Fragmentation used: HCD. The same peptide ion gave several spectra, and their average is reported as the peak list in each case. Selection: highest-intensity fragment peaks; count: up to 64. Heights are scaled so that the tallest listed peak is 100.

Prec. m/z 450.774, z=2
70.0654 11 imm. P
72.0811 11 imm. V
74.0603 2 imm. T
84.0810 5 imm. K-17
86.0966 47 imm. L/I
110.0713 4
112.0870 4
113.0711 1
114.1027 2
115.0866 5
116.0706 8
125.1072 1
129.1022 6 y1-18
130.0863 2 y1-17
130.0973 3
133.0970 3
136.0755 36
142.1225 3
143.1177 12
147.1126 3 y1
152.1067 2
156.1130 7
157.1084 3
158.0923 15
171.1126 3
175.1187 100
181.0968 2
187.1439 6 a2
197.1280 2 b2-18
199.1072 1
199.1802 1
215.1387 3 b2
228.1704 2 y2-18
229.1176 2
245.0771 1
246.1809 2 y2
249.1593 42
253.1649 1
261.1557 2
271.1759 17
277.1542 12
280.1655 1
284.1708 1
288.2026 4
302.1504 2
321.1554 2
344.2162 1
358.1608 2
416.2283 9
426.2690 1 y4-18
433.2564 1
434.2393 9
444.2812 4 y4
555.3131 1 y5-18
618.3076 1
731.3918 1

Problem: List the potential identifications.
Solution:
1. LTIEPTVK, probability 0.99

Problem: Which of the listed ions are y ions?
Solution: y1, y2 and y4.